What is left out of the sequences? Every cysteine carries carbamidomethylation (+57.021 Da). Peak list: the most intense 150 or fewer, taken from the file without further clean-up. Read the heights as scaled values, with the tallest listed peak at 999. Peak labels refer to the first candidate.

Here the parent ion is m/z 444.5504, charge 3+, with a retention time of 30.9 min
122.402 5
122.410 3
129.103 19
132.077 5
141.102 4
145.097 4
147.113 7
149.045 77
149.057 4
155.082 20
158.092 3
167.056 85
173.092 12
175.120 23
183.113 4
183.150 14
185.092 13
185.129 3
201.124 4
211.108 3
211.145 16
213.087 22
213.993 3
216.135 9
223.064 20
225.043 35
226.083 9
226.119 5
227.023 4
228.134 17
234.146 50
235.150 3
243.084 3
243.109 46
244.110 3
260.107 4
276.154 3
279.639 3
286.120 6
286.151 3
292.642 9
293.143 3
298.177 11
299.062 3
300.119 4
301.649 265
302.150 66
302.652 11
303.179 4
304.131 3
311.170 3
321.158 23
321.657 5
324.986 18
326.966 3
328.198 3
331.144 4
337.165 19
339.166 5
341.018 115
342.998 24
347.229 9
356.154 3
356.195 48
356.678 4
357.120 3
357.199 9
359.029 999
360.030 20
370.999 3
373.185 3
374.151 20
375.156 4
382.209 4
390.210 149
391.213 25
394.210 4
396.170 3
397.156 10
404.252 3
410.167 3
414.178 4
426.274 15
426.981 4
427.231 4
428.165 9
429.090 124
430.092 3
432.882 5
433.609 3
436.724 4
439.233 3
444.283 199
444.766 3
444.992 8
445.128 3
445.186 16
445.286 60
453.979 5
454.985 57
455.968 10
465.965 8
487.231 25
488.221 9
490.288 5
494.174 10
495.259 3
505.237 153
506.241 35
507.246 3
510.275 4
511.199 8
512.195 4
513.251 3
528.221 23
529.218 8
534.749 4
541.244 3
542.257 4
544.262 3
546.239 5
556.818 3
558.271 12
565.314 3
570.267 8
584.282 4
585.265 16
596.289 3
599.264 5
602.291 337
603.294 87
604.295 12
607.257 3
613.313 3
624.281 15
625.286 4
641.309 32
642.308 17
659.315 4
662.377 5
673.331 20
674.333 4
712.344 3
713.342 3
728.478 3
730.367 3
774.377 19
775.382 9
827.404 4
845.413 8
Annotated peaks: 175.120: y1+ +R | 303.179: y2+ +Q | 390.210: y3+ +S | 505.237: y4+ +D | 602.291: y5+ +P | 301.649: y5++ | 673.331: y6+ +A | 337.165: y6++ | 774.377: y7+ +T | 845.413: y8+ +A | 228.134: b2+ +IN | 356.195: b3+ +Q | 487.231: b4+ +M | 558.271: b5+ +A | 659.315: b6+ +T | 827.404: b8+ +AP | 158.092: y1-NH3+ | 286.151: y2-NH3+ | 373.185: y3-NH3+ | 584.282: y5-H2O+ | 585.265: y5-NH3+ | 292.642: y5-H2O++ | 211.108: b2-NH3+ | 339.166: b3-NH3+ | 541.244: b5-NH3+ | 641.309: b6-H2O+ | 712.344: b7-H2O+ | 328.198: a3+ | 286.120: int. MAT-H2O | 300.119: int. PDS | 304.131: int. MAT | 331.144: int. QMA | 374.151: int. NQM | 445.186: int. NQMA | 293.143: y5-H2O++ iso1 | 302.150: y5++ iso1 | 302.652: y5++ iso2 | 357.199: b3+ iso1 | 375.156: int. NQM iso1 | 391.213: y3+ iso1 | 506.241: y4+ iso1 | 507.246: y4+ iso2 | 603.294: y5+ iso1 | 604.295: y5+ iso2 | 642.308: b6-H2O+ iso1 | 674.333: y6+ iso1 | 713.342: b7-H2O+ iso1 | 775.382: y7+ iso1
Top hit: INQMATAPDSQR
Confidence: 99%
Close rivals: none
Formula: C53H90N18O20S | Theoretical neutral mass: 1330.6299 Da | Explained intensity: 38% | Protein: Structural maintenance of chromosomes protein 3 (SMC3, Q9UQE7) | Order not fixed by the main ion series: I1-N2

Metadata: Sampled organism(s): Homo sapiens. The peptides result from digestion with trypsin. Peptide fragmentation: HCD.